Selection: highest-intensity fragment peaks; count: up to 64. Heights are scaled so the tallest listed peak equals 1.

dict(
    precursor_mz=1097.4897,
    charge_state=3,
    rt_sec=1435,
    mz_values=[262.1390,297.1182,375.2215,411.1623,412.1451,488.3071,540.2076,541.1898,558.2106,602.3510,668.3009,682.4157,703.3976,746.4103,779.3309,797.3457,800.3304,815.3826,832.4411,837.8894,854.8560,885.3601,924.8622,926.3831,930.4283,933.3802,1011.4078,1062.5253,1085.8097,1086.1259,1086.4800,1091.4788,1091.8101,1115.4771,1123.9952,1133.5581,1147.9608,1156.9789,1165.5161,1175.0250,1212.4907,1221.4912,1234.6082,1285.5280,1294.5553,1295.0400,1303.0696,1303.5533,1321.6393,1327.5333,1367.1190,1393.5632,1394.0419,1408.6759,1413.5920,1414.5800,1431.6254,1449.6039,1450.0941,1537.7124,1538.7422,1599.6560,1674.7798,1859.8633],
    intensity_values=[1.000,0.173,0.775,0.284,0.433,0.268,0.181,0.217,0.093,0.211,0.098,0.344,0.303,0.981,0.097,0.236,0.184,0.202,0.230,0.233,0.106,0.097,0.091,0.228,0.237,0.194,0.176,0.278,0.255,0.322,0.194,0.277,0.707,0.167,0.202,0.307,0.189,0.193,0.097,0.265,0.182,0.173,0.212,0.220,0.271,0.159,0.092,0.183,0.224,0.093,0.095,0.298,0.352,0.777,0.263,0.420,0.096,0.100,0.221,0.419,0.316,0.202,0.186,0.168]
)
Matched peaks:
262.1390: y2 +DK
375.2215: y3 +I
488.3071: y4 +I
602.3510: y5 +N
703.3976: y6 +T
832.4411: y7 +E
1062.5253: y9 +TE
1133.5581: y10 +A
1234.6082: y11 +T
1321.6393: y12 +S
1408.6759: y13 +S
1537.7124: y14 +E
1674.7798: y15 +H
837.8894: y15^2
1859.8633: y17 +GQ
930.4283: y17^2
1123.9952: y21^2
1303.0696: y24^2 +QET
1367.1190: y25^2 +K
1431.6254: y26^2 +E
558.2106: b5
1115.4771: y21-NH3^2
1165.5161: y22-H2O^2
1294.5553: y24-NH3^2
297.1182: b3-NH3
411.1623: b4-H2O
412.1451: b4-NH3
540.2076: b5-H2O
541.1898: b5-NH3
668.3009: b6-H2O
797.3457: b7-NH3
926.3831: b8-NH3
1413.5920: b13-H2O
1414.5800: b13-NH3
1599.6560: b15-NH3
800.3304: b15-NH3^2
933.3802: b17-NH3^2
1156.9789: b22-NH3^2
1221.4912: b23-NH3^2
1285.5280: b24-H2O^2
1393.5632: b26-NH3^2
1449.6039: b27-H2O^2
1450.0941: b27-NH3^2
1091.4788: precursor-H2O^3
1091.8101: precursor-NH3^3
Ranking:
#1 QANDEKQETSNADGQHESSTATEETNIIDK | 99%
Modified residues: none | Chemical formula: C130H208N40O60 | Matched intensity: 73% | Bonds covered: 18 of 29 | Protein: SAGA complex subunit NGG1 (NGG1, P32494) | Taxon: Saccharomyces cerevisiae | Measured neutral mass: 3289.447 Da

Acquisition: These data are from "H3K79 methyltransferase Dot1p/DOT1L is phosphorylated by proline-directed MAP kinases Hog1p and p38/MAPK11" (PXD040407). Sample species: Saccharomyces cerevisiae. Peptides analysed by nano-LC-MS/MS with HCD on an Orbitrap (Q Exactive). Recorded for this sample: material: purified Dot1p protein (gel band). Cleaved with trypsin. Spectrometer: Q Exactive HF.